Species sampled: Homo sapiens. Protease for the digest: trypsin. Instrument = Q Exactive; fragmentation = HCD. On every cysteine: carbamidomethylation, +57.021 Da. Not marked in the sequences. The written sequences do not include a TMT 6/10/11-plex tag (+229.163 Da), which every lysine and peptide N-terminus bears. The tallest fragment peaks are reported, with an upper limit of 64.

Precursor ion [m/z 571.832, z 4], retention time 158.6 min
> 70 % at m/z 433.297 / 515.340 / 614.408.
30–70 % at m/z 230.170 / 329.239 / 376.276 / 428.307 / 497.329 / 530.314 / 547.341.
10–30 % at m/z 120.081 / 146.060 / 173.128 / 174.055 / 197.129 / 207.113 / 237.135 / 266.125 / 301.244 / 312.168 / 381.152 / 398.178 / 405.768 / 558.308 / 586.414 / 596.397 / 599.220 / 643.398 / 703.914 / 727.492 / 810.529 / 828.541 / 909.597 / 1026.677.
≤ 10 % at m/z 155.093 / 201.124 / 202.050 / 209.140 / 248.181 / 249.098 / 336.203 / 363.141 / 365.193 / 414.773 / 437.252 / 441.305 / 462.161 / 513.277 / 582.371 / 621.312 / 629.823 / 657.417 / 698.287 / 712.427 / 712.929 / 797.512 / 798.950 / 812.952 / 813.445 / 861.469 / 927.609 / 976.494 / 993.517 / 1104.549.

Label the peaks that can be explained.
376.276 = y_1 +K | 433.297 = y_2 +G | 547.341 = y_3 +N | 993.517 = y_6 +DW[+31.9898]L | 629.823 = y_8^2 +HQ | 329.239 = b_1 +V | 428.307 = b_2 +V | 515.340 = b_3 +S | 614.408 = b_4 +V | 727.492 = b_5 +L | 828.541 = b_6 +T | 927.609 = b_7 +V | 1026.677 = b_8 +V | 582.371 = b_9^2 +H | 703.914 = b_11^2 +QD | 812.952 = b_12^2 +W[+31.9898] | 530.314 = y_3-NH3 | 643.398 = y_4-NH3 | 861.469 = y_5-NH3 | 976.494 = y_6-NH3 | 1104.549 = y_7-NH3 | 621.312 = y_8-NH3^2 | 497.329 = b_3-H2O | 596.397 = b_4-H2O | 810.529 = b_6-H2O | 909.597 = b_7-H2O | 301.244 = a_1 | 586.414 = a_4 | 173.128 = internal TV-CO | 201.124 = internal TV | 209.140 = internal VH-CO | 237.135 = internal VH | 266.125 = internal HQ | 336.203 = internal VVH | 365.193 = internal VHQ | 381.152 = internal HQD | 437.252 = internal TVVH | 462.161 = internal QDW[+31.9898] | 599.220 = internal HQDW[+31.9898] | 230.170 = tag ion

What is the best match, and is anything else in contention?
{"VVSVLTVVHQDW[+31.9898]LNGK": "90%"}

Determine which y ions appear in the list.
y1, y2, y3, y6 and y8.